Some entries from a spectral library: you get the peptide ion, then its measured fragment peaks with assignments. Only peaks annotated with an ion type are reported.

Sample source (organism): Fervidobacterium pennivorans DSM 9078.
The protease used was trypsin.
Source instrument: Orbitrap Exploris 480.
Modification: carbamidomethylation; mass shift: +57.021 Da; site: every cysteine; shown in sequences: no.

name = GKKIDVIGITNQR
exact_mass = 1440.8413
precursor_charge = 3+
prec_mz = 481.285
m/z,Intensity,assignment
158.092,47,y1-NH3
175.118,156,y1
186.122,81,b2
286.150,60,y2-NH3
303.175,45,y2
417.216,92,y3
501.232,46,y4-NH3
518.266,571,y4
542.326,81,b5
631.348,128,y5
641.398,239,b6
671.343,52,y6-NH3
688.370,999,y6
801.456,63,y7
811.504,111,b8
Posterior probability: 0.90